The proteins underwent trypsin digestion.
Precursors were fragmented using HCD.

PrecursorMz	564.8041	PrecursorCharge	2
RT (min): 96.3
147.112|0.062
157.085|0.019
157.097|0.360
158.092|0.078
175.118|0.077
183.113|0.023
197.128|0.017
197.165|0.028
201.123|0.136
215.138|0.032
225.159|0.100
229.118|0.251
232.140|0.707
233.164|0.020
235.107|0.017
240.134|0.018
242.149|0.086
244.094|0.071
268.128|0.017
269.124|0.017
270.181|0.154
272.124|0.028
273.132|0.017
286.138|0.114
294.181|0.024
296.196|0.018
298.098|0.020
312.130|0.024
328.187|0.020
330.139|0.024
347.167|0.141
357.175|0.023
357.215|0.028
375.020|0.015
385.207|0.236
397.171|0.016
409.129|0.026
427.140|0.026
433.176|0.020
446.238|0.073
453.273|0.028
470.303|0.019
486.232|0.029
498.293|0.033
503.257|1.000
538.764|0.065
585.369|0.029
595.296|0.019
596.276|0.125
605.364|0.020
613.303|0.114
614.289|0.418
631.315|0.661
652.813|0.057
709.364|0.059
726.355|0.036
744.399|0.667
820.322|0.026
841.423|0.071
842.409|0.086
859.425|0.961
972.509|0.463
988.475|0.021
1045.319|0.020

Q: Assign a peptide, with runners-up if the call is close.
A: GVLDLQGVN[Deamidated]GR
Reliability: firm
Could also be: -

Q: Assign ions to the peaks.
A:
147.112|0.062 ?
157.085|0.019 ?
157.097|0.360 b2+
158.092|0.078 y1-NH3+
175.118|0.077 y1+
183.113|0.023 ?
197.128|0.017 ?
197.165|0.028 ?
201.123|0.136 int LD-CO
215.138|0.032 ?
225.159|0.100 ?
229.118|0.251 int LD
232.140|0.707 y2+
233.164|0.020 ?
235.107|0.017 ?
240.134|0.018 ?
242.149|0.086 int LQ
244.094|0.071 ?
268.128|0.017 ?
269.124|0.017 ?
270.181|0.154 b3+
272.124|0.028 int GVN[Deamidated]
273.132|0.017 ?
286.138|0.114 ?
294.181|0.024 ?
296.196|0.018 ?
298.098|0.020 ?
312.130|0.024 ?
328.187|0.020 int VLD
330.139|0.024 y3-NH3+
347.167|0.141 y3+
357.175|0.023 int DLQ
357.215|0.028 a4+
375.020|0.015 ?
385.207|0.236 b4+
397.171|0.016 ?
409.129|0.026 ?
427.140|0.026 ?
433.176|0.020 ?
446.238|0.073 y4+
453.273|0.028 ?
470.303|0.019 ?
486.232|0.029 y5-NH3+
498.293|0.033 b5+
503.257|1.000 y5+
538.764|0.065 ?
585.369|0.029 ?
595.296|0.019 ?
596.276|0.125 ?
605.364|0.020 ?
613.303|0.114 ?
614.289|0.418 y6-NH3+
631.315|0.661 y6+
652.813|0.057 ?
709.364|0.059 ?
726.355|0.036 ?
744.399|0.667 y7+
820.322|0.026 ?
841.423|0.071 ?
842.409|0.086 ?
859.425|0.961 y8+
972.509|0.463 y9+
988.475|0.021 ?
1045.319|0.020 ?

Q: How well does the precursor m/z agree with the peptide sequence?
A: theoretical_mz=564.8040; error=+0.1 ppm.